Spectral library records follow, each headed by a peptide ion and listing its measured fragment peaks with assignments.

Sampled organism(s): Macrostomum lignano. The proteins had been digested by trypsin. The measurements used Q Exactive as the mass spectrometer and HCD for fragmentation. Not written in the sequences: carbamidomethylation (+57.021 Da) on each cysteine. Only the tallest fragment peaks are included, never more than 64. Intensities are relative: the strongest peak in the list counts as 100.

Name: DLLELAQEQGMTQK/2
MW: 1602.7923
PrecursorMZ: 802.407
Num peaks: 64
101.071 17 Q immonium
110.072 67
120.081 80
129.103 25 y1-H2O
136.076 36
143.118 29
147.113 17 y1
159.092 27
165.102 14
166.086 20
171.113 88
175.119 35
177.087 18
178.053 13
181.097 13
185.092 15
185.165 14
187.144 22
197.129 83
199.108 32
201.124 77 a2
210.431 67
213.160 13
215.139 32
229.119 100 b2
230.113 15
237.123 14
243.134 54
246.127 12
276.134 18
284.197 52
298.176 32
300.155 18
303.214 19
328.186 19
342.202 40 b3
356.218 14 internal LLE
358.161 15
361.220 16
376.219 26 y3
449.706 25
471.244 32 b4
491.226 12
491.725 19
506.247 14
506.749 20
548.269 13
557.272 12
564.283 27 y5
692.338 17 y6
821.380 14 y7
862.410 84
932.412 13 y8-NH3
949.440 19 y8
992.455 17
1012.491 14
1020.480 47 y9
1048.505 15
1105.537 13
1133.557 17 y10
1219.558 12
1220.562 29
1262.604 15 y11
1287.642 14
Est. probability: 0.99

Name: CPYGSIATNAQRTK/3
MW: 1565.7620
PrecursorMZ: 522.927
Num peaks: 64
102.001 3
103.022 3
110.072 4
115.021 8
116.017 3
120.081 12
129.102 14 y1-H2O
130.086 7 y1-NH3
133.043 23 a1
136.076 20 Y immonium
139.087 5
143.016 3
147.113 7 y1
160.043 21
167.082 4
173.128 5
176.020 13
178.053 100
180.049 5
194.030 5
203.020 10
210.025 27
210.124 6
212.041 12
213.069 9
221.092 3
222.124 3
230.096 4 a2
233.128 7
236.139 5
240.134 4
241.064 7
246.079 3
252.036 5
254.031 3
260.041 12
262.056 9
276.018 6
278.051 3
294.029 5
301.060 2
303.339 2
307.144 3
308.124 3 internal YGS
310.059 12
312.039 2
404.262 4 y3
409.727 5 y7 2+
421.154 7 b3
532.320 5 y4
547.197 4 b5-H2O
565.207 4 b5
573.813 7 y11 2+
603.358 10 y5
655.347 4 y12 2+
660.279 5 b6-H2O
678.290 3 b6
700.373 4 y6-NH3
717.401 9 y6
737.252 3
751.726 3
801.418 4 y7-NH3
818.447 7 y7
889.486 6 y8
Est. probability: 0.99

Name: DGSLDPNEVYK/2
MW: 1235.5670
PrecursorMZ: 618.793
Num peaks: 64
102.055 2 E immonium
110.072 13
120.081 19
129.103 19 y1-H2O
130.087 8 y1-NH3
133.043 2
136.076 14 Y immonium
143.118 4
145.061 13 a2
147.113 17 y1
155.118 7
157.097 4
159.091 3
173.056 36 b2
173.092 3
173.129 28 internal SL-CO
175.119 12
183.113 4 internal SL-H2O
196.072 8
201.124 16 internal SL
209.312 4
209.334 60
209.346 29
212.103 14 internal PN
213.087 3 internal DP
214.082 12
215.066 5
224.066 3
228.134 7
229.118 11 internal LD
232.093 22 a3
240.134 4
242.077 46 b3-H2O
244.093 3 internal NE
260.073 3
260.088 56 b3
298.139 3 internal SLD-H2O
309.157 4
310.176 19 y2
316.150 4 internal SLD
327.165 10
341.145 34 internal PNE
345.175 3 a4
355.161 9 b4-H2O
357.103 3
373.172 3 b4
375.195 3 y6 2+
409.244 10 y3
412.218 3
423.187 4
440.213 26 internal LDPN
456.174 19 internal DPNE
470.189 2 b5-H2O
471.225 2
520.280 3 y4-H2O
527.245 3
555.241 13
575.282 3
603.276 4 internal PNEVY
652.331 9 y5
749.384 100 y6
777.375 3
864.410 25 y7
977.492 7 y8
Est. probability: 0.99

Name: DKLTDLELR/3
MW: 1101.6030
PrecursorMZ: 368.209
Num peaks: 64
102.056 19 E immonium
104.053 58
110.072 8
115.087 6
116.071 9
120.081 69
129.102 73
130.086 18
136.076 21
141.066 7
147.113 21
157.050 10
157.134 6
158.092 18 y1-NH3
159.092 16
166.086 6
169.134 15
172.116 39
175.090 13
175.119 100 y1
187.144 12
197.129 16
201.124 10
203.085 7
210.770 8
210.785 18
210.793 6
215.139 15
217.137 80
226.119 16 b2-H2O
237.123 6
244.129 10 b2
245.130 12
271.176 11 y2-NH3
276.171 9
287.135 6
288.203 67 y2
290.132 7
304.162 12
334.872 7
339.202 12 b3-H2O
357.214 11 b3
399.235 23 y3-H2O
417.246 61 y3
420.245 8
425.263 10
440.250 6 b4-H2O
458.262 7 b4
458.309 7
486.308 6
490.241 90
517.298 31
530.329 10 y4
538.309 7
554.305 9
555.277 6 b5-H2O
573.288 19 b5
603.325 56
613.309 7
621.281 8
630.383 17
637.375 6
701.375 17
758.480 12
Est. probability: 0.99

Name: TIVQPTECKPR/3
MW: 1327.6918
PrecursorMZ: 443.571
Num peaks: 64
101.071 16 Q immonium
110.072 4
115.021 2
117.102 18
120.081 2
129.102 9
130.086 2
134.045 3
136.076 4
142.123 6
143.118 5
144.048 1
147.113 2
160.043 4
161.027 2
167.093 2
169.133 3
171.113 4 internal PT-CO
175.119 4 y1
178.053 49
181.097 4 internal PT-H2O
185.165 2
187.144 100 a2
194.081 3
195.087 2
196.064 2
197.128 1 b2-H2O
199.108 4 internal PT
200.139 3 internal VQ-CO
208.108 2
209.092 1
210.025 2
211.108 11
215.139 15 b2
228.134 15 internal VQ
244.093 2
245.077 3
248.095 2
252.109 3
272.171 10 y2
280.652 1 y4 2+
289.133 2 internal CK
291.174 2
299.687 3
310.139 2
395.697 4 y6 2+
400.266 2 y3
400.689 2
435.217 2 y7-H2O 2+
490.734 1
499.247 11 y8-H2O 2+
499.741 11 y8-NH3 2+
513.278 8
540.268 2
560.297 7 y4
598.367 5
616.275 1 internal PTECK
626.361 4
689.339 7 y5
790.386 9 y6
800.370 1
869.429 1 y7-H2O
870.418 2 y7-NH3
887.439 40 y7
Est. probability: 0.99

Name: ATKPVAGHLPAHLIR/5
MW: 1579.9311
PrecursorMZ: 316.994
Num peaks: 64
101.071 2
104.053 7
107.050 3
110.072 56 H immonium
115.087 3
119.049 7
120.081 35
129.103 100
130.065 3
130.087 11
132.081 3
136.076 32
141.103 5
147.044 6
147.113 11
156.077 10
157.097 3
157.134 13
158.092 3 y1-NH3
159.092 17
169.134 26
170.060 20
173.093 2 b2
175.119 31 y1
185.092 7
185.128 8
187.144 9
195.088 9
197.128 8
199.181 5
201.124 2
212.140 5
213.087 11
217.137 3
223.156 3
226.155 5
233.165 17
235.144 3
244.165 9
251.150 7
260.196 2
266.125 21 internal AGH
288.203 12 y2
300.119 6
333.188 9
353.721 6 y6 2+
372.224 3
373.219 22
379.208 6 internal AGHL
401.287 13 y3
419.244 12 internal HLPA
434.252 3
446.272 8
448.230 29
462.245 11 internal PVAGH
476.262 2
519.264 28
538.346 12 y4
609.383 10 y5
641.378 2
706.438 35 y6
738.429 3
747.003 8
819.521 3 y7
Est. probability: 0.99